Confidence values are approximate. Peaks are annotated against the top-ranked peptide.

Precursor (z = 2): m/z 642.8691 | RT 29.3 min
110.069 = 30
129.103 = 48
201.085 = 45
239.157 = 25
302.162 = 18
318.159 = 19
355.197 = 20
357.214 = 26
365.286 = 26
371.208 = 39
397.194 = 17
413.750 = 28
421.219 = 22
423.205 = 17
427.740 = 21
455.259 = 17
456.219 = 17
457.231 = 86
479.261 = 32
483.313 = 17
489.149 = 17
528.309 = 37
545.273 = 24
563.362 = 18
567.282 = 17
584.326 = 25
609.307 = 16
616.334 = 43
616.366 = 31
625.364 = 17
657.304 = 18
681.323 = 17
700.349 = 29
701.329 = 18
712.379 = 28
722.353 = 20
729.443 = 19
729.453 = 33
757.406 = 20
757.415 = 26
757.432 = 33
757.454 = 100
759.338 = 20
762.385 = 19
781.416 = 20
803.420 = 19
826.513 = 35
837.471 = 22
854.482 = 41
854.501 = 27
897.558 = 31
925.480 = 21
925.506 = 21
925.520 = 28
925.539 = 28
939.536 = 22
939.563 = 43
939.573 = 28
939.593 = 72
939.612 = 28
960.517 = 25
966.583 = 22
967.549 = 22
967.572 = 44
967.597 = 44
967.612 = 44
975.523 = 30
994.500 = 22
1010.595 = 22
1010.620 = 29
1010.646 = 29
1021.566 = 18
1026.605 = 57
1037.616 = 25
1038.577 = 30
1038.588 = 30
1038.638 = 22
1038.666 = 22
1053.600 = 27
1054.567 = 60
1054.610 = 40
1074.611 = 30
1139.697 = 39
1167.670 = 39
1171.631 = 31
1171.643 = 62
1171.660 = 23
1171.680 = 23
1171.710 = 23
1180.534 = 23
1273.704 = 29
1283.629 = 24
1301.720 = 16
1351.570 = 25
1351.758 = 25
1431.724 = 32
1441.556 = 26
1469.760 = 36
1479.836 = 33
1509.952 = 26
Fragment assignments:
318.159: y3
528.309: y5
975.523: y9
1074.611: y10
1171.643: y11
757.432: b7
854.482: b8
427.740: b8^2+
967.572: b9
1038.588: b10
1167.670: b11
584.326: b11^2+
479.261: y9-H2O^2+
837.471: b8-NH3
1021.566: b10-NH3
729.443: a7
939.573: a9
1010.620: a10
Candidate: IPVSRGFPIAEV
Probability: 99%
Next best: none
Elemental formula: C60H97N15O16
Precursor error: -0.1 ppm
Matched intensity: 19%
Bonds covered: 8 of 11
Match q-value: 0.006
Source protein: HLA class II histocompatibility antigen, DM alpha chain (HLA-DMA, P28067)
Position in protein: 120-131
Neutral mass: 1283.724 Da
Stretches of unproven order: S4-F7

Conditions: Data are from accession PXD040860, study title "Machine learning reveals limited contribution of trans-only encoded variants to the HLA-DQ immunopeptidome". Species of origin: Homo sapiens. No protease step here; the peptides were measured undigested. Acquired on TripleTOF 5600.